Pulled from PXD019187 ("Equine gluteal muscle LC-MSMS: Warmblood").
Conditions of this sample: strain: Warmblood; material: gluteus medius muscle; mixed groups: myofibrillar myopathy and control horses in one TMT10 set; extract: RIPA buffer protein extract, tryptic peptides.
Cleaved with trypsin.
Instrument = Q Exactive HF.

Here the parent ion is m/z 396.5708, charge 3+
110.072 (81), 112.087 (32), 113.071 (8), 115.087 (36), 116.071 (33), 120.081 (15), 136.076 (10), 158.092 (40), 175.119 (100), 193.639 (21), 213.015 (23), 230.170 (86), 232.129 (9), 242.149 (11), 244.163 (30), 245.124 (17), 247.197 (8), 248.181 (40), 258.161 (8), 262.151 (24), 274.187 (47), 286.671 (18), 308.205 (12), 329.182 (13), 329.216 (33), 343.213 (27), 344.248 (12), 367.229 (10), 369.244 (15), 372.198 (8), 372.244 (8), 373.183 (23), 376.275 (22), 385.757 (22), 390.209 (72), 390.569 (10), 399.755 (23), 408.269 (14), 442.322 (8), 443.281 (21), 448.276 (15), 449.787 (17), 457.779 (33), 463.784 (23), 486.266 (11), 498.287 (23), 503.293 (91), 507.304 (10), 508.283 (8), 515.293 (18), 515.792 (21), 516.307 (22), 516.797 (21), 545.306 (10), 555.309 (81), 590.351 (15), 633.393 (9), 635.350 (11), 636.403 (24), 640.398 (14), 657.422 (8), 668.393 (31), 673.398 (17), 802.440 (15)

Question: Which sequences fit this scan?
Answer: (tmt)-REGILQSR
Chance of being right: 0.99
Other contenders: none in contention

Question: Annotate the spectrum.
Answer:
imm(R-NH3) 112.087
y1-NH3 158.092
y1 175.119
b1^2+ 193.639
whole tag 230.170
int. LQ 242.149
y2-NH3 245.124
b2^2+ 258.161
y2 262.151
b3^2+ 286.671
int. LQS 329.182
b4^2+ 343.213
y3-H2O 372.198
y3-NH3 373.183
y3 390.209
parent-H2O^3+ 390.569
b5^2+ 399.755
b6^2+ 463.784
y4-NH3 486.266
b2-NH3 498.287
y4 503.293
b7^2+ 507.304
b3-NH3 555.309
b4-NH3 668.393
y6 673.398
y7 802.440